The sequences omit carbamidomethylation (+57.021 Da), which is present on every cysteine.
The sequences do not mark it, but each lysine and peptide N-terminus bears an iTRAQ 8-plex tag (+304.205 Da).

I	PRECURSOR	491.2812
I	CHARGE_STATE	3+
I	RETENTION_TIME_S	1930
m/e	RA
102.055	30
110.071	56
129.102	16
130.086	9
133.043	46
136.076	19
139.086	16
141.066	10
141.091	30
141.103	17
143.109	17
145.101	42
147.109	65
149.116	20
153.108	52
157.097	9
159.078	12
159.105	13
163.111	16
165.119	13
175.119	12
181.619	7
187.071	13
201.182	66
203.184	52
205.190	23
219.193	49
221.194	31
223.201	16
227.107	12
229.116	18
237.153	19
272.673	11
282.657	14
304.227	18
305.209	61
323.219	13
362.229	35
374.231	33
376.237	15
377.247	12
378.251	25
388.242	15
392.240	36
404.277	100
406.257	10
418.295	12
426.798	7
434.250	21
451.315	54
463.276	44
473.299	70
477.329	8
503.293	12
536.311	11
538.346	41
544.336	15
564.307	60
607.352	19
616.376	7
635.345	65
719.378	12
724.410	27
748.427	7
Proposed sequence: VCALGESK
Estimated confidence: high, 99%
Alternative assignments: none
Elemental formula: C49[13C]14H110N16[15N]2O19S
Mass error: -7.3 ppm
Protein: WD repeat-containing protein 1 (WDR1, A0A452G069)
Residues: 224-231
Order not fixed by the main ion series: G5-E6
Interpreted peaks: 102.06 [Imm-E], 133.04 [Imm-C(cam)], 305.21 [tag ion], 404.28 [b_1], 451.32 [y_1], 536.31 [a_2], 538.35 [y_2], 564.31 [b_2], 607.35 [a_3], 635.35 [b_3], 724.41 [y_4], 748.43 [b_4]

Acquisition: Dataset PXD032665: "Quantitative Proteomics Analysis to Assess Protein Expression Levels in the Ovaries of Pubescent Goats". Sampled organism(s): Capra hircus. Cleavage enzyme: trypsin. Instrument = Q Exactive HF.